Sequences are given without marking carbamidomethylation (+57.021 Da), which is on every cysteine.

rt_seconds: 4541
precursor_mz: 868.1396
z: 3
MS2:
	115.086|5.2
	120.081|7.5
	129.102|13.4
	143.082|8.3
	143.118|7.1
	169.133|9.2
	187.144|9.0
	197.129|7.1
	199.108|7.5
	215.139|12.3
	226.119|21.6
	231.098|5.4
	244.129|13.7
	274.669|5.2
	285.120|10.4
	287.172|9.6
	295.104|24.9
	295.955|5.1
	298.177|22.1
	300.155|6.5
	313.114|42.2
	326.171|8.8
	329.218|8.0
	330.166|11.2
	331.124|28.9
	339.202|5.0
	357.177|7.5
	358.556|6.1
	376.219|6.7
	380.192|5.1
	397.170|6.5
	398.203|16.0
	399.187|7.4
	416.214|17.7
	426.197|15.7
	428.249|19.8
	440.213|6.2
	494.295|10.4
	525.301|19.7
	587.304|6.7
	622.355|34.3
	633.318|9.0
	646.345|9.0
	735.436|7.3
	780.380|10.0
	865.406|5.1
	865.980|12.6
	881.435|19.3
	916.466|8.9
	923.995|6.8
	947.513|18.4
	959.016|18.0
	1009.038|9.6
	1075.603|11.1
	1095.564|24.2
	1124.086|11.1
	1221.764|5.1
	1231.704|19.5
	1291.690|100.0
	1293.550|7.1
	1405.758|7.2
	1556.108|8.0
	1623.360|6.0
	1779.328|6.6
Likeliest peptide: AATLTEVAN[Deamidated]GIESLGVKPDLPPPPSK
Confidence in the match: fairly confident, 90%
Other contenders: nothing close
Modifications: deamidation on N9; Bond coverage: 12 of 25; Organism: Homo sapiens; Order taken from the database: L4-E6, A8-N9, G10-L14, G15-V16, P18-D19, P23-K26
Ions assigned: a2+ at 115.086, y1-H2O+ at 129.102, b2+ at 143.082, b3-H2O+ at 226.119, b3+ at 244.129, internal EVA at 300.155, internal PDL at 326.171, internal TEV at 330.166, b4-H2O+ at 339.202, internal AN[Deamidated]GI at 357.177, y4+ at 428.249, y5+ at 525.301, b6+ at 587.304, y6+ at 622.355, y7+ at 735.436, y17++ at 865.980, y9+ at 947.513, y19++ at 959.016, y10+ at 1075.603, y12+ at 1231.704

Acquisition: Species sampled: Homo sapiens. Sample conditions: clinical group: histologically normal; time: adult; material: retina; extract: basic reversed-phase peptide fractionation; method: basic reversed-phase fractionation, LTQ Orbitrap Elite; fraction: 12. Fragmentation | HCD.